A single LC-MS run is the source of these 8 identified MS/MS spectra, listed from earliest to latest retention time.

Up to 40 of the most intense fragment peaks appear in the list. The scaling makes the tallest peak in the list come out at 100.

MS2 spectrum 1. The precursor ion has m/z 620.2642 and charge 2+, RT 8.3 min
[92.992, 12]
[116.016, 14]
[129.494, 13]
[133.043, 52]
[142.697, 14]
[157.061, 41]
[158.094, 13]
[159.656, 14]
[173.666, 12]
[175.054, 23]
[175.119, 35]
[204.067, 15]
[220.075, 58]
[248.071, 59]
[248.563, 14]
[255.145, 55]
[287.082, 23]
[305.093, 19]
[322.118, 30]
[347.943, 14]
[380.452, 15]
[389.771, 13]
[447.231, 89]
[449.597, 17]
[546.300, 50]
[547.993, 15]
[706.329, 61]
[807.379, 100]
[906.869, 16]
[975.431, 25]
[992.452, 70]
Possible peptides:
#1 C[+57.0215]SGQTC[+57.0215]VSANR (99%)
Annotation:
- 133.04: a1+
- 158.09: y1-NH3+
- 175.12: y1+
- 220.08: a2+
- 248.07: b2+
- 287.08: b3-H2O+
- 305.09: b3+
- 447.23: y4+
- 546.30: y5+
- 706.33: y6+
- 807.38: y7+
- 975.43: y9-NH3+
- 992.45: y9+

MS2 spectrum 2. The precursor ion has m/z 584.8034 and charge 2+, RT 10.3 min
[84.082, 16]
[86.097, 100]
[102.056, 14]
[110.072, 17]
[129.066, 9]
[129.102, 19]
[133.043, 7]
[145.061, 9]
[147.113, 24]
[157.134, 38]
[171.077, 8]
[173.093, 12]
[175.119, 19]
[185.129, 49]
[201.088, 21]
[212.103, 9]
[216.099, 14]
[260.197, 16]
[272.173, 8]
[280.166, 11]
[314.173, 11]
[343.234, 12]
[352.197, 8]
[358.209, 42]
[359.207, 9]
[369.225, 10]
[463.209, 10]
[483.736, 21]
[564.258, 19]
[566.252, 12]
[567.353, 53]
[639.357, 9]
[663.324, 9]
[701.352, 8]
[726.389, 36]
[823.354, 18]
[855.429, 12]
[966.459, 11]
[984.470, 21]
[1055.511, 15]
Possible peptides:
#1 IAEESAGHNLK (99%)
Annotation:
- 84.08: imm K-NH3
- 86.10: imm L/I
- 102.06: imm E
- 110.07: imm H
- 129.07: int AG
- 129.10: y1-H2O+
- 147.11: y1+
- 157.13: a2+
- 173.09: int AE-CO
- 185.13: b2+
- 201.09: int AE
- 216.10: int SAG
- 260.20: y2+
- 314.17: b3+
- 483.74: y9-H2O++
- 639.36: y6+
- 726.39: y7+
- 855.43: y8+
- 966.46: y9-H2O+
- 984.47: y9+
- 1055.51: y10+

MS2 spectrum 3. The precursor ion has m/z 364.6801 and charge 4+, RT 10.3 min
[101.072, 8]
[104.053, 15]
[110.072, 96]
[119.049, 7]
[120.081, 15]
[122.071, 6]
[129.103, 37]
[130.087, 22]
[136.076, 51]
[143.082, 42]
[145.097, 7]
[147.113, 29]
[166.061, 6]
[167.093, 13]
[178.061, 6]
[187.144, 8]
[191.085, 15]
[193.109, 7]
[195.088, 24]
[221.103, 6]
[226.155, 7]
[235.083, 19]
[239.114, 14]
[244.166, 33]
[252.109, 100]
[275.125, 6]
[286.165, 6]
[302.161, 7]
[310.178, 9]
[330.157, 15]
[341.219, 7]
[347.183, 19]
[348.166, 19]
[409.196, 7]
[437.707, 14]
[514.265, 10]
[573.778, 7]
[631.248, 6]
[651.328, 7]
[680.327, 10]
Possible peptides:
#1 ATHHMVQHGFYK (90%)
Annotation:
- 101.07: imm Q
- 104.05: imm M
- 110.07: imm H
- 120.08: imm F
- 129.10: y1-H2O+
- 130.09: y1-NH3+
- 136.08: imm Y
- 145.10: a2+
- 147.11: y1+
- 310.18: y2+
- 330.16: b6-H2O++
- 514.27: y4+
- 573.78: b10++
- 651.33: y5+

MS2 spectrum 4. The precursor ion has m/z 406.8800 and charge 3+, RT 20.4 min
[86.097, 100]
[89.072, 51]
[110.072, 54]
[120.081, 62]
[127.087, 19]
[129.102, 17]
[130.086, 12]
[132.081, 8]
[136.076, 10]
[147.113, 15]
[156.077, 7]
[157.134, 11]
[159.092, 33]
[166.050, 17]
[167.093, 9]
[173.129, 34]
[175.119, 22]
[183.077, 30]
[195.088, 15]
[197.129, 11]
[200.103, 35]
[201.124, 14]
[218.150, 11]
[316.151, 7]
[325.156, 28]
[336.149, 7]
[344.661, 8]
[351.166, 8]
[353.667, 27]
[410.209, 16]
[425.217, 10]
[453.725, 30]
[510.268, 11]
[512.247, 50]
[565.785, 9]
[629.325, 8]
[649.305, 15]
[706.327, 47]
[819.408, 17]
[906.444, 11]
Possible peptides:
#1 AQLSLGHSYSR (99%)
Annotation:
- 86.10: imm L/I
- 110.07: imm H
- 136.08: imm Y
- 167.09: int GH-CO
- 173.13: int LS-CO
- 175.12: y1+
- 183.08: b2-NH3+
- 195.09: int GH
- 200.10: b2+
- 201.12: int LS
- 316.15: y5-H2O++
- 325.16: y5++
- 344.66: y6-H2O++
- 353.67: y6++
- 410.21: y7++
- 425.22: y3+
- 453.73: y8++
- 510.27: y9++
- 512.25: y4+
- 565.79: y10-NH3++
- 649.31: y5+
- 706.33: y6+
- 819.41: y7+
- 906.44: y8+

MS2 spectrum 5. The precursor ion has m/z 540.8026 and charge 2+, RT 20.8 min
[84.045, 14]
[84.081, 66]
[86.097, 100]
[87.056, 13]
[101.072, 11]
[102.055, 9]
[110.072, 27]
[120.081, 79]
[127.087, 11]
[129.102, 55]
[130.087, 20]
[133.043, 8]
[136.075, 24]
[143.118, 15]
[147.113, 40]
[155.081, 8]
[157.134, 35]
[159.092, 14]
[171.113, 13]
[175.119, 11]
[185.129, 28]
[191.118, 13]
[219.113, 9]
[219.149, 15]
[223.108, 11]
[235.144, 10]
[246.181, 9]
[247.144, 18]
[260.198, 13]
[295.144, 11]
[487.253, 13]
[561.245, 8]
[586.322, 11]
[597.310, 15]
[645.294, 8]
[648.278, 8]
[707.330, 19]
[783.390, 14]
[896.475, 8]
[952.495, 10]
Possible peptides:
#1 AIIWGQQHK (99%)
Annotation:
- 84.05: imm Q-NH3
- 84.08: imm K-NH3
- 86.10: imm L/I
- 101.07: imm Q
- 110.07: imm H
- 129.10: y1-H2O+
- 130.09: y1-NH3+
- 147.11: y1+
- 157.13: a2+
- 159.09: imm W
- 185.13: b2+
- 597.31: y5+
- 783.39: y6+
- 896.48: y7+

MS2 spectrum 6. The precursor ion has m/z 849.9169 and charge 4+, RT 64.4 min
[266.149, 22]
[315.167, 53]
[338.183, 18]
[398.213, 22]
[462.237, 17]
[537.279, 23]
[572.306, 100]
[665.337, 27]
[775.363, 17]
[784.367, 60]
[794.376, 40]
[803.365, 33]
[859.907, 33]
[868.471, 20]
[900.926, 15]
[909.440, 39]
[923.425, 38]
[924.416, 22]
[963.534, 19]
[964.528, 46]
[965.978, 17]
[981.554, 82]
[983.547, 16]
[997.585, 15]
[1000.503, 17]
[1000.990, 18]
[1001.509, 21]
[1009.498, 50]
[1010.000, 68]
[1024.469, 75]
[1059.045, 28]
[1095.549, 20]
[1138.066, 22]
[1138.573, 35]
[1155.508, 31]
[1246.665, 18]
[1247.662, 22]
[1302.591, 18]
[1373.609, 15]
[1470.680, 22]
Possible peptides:
#1 SQVFSTAADSQSAVSIVIYEGERPMVMDNHK (90%)
Annotation:
- 315.17: b3+
- 398.21: y3+
- 462.24: b4+
- 775.36: b8-NH3+
- 803.37: y13++
- 859.91: y14++
- 900.93: y15-NH3++
- 909.44: y15++
- 965.98: y16++
- 1000.99: y17-NH3++
- 1009.50: y17++
- 1010.00: y17++ isotope
- 1138.07: y20++
- 1138.57: y20++ isotope
Probably co-isolated: QYLGVHGLLPPAFMTEEQQAYR [z=3] - y2+ 338.18, y4+ 537.28, y5+ 665.34, b8+ 868.47, y7+ 923.43, b9+ 981.55, y8+ 1024.47, y9+ 1155.51, y10+ 1302.59, y12+ 1470.68

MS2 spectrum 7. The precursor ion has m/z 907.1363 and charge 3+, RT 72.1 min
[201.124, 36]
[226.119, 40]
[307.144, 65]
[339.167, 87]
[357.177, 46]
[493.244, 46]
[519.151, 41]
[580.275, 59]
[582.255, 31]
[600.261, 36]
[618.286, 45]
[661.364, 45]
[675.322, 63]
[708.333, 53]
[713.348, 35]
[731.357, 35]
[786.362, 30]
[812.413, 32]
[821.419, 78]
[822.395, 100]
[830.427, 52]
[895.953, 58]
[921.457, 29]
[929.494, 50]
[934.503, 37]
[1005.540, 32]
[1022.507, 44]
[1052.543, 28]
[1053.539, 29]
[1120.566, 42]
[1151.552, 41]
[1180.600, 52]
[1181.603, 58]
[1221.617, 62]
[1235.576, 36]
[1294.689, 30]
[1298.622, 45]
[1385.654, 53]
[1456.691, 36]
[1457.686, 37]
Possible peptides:
#1 EGSGSSLIVVPQGSSLTDALLQSSVC[+57.0215]K (90%)
Annotation:
- 201.12: int SL
- 226.12: int PQ
- 307.14: y2+
- 493.24: y4+
- 580.28: y5+
- 600.26: b7-H2O+
- 708.33: y6+
- 713.35: b8-H2O+
- 731.36: b8+
- 812.41: b9-H2O+
- 821.42: y7+
- 830.43: b9+
- 895.95: y17++
- 929.49: b10+
- 934.50: y8+
- 1005.54: y9+
- 1120.57: y10+
- 1221.62: y11+
Probably co-isolated: EVQASFETVFGGNWNK [z=2] - b3+ 357.18, y6+ 675.32, y7+ 822.40, y8+ 921.46, y9+ 1022.51, y10+ 1151.55, y11+ 1298.62, y12+ 1385.65, y13+ 1456.69

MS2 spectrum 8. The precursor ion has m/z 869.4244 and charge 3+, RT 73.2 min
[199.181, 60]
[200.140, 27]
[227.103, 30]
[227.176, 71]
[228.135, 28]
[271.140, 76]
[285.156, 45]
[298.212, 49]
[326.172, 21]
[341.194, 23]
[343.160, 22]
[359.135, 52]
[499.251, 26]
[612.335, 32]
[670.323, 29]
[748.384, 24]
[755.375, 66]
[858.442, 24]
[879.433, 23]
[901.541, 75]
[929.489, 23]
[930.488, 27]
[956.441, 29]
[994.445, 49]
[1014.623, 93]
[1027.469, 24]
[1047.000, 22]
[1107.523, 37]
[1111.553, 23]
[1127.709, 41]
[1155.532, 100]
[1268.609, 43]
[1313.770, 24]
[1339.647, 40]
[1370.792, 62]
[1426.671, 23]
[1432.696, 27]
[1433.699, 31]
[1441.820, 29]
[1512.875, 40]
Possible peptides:
#1 GNVVFVSSVAGYSPMNEIGAYSVMK (90%)
Annotation:
- 271.14: b3+
- 499.25: y9++
- 670.32: y12++
- 755.38: y7+
- 1111.55: y10+
- 1339.65: y12+
- 1426.67: y13+
Probably co-isolated: ILAAGGEIITLDQLALK [z=2] - b2+ 227.18, b3+ 298.21, b7+ 612.34, y8+ 901.54, y9+ 1014.62, y10+ 1127.71, y12+ 1313.77, y13+ 1370.79, y14+ 1441.82

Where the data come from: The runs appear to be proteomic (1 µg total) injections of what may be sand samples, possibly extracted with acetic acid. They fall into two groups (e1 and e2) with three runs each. Digestion enzyme: trypsin. The method of fragmentation was HCD.